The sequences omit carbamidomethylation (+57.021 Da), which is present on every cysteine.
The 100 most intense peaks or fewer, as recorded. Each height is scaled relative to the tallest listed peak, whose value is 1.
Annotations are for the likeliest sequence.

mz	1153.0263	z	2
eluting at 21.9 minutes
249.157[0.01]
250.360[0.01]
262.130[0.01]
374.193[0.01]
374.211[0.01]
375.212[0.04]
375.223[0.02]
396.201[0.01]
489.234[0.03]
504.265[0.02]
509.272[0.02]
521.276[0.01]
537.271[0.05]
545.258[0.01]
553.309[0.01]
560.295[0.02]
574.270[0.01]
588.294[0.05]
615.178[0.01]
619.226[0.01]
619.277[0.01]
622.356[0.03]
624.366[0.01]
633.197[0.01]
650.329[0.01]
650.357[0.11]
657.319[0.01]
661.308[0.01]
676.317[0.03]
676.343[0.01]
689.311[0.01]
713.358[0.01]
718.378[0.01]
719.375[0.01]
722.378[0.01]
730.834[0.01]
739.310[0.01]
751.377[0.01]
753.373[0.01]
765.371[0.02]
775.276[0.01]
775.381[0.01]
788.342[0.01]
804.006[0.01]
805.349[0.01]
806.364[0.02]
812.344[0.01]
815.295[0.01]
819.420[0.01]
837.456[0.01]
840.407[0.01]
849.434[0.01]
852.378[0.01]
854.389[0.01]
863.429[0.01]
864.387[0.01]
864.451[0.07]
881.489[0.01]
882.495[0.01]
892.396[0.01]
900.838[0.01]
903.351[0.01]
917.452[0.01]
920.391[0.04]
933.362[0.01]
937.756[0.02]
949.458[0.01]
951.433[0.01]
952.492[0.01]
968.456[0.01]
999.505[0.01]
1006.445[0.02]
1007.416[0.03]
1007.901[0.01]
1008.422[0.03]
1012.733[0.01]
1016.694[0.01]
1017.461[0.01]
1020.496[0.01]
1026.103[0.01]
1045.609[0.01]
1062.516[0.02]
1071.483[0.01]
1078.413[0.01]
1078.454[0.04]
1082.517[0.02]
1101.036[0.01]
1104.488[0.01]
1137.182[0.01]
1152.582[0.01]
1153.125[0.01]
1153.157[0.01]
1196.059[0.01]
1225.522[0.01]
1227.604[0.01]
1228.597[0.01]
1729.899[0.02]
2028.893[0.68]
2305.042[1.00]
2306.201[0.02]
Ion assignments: 249.157 a2 | 374.211 b3 | 375.223 y3 | 489.234 internal-PYID | 504.265 y4 | 509.272 a4 | 537.271 b4 | 622.356 a5 | 650.357 b5 | 676.317 y6 | 805.349 y7 | 864.451 b7 | 903.351 y8-NH3 | 920.391 y8 | 1006.445 y18-NH3^2+ | 1007.416 y9 | 1008.422 y9 isotope | 1062.516 b9-H2O | 1071.483 y19^2+ | 1078.454 y10 | 1225.522 y11 | 1227.604 b10 | 2028.893 y18 | 2305.042 prec
Peptide call: YLPYIDVSEFASDEGDEEVK
Probability correct: 99%
Lower-ranked matches: none
Chemical formula: C103H149N21O39 | Calculated monoisotopic mass: 2304.0322 Da | Protein's organism: Saccharomyces cerevisiae | Neutral mass: 2304.038 Da | Residues the ladder does not order: D6-V7, S8-E9, G15-D16, E18-K20

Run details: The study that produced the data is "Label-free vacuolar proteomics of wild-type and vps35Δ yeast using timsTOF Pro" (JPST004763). Sampled organism(s): Saccharomyces cerevisiae. Experimental condition: strain: BY4741; material: isolated vacuoles; genotype: vps35 deletion; time: stationary phase. The digesting enzyme was trypsin. Mass spectrometer: timsTOF Pro.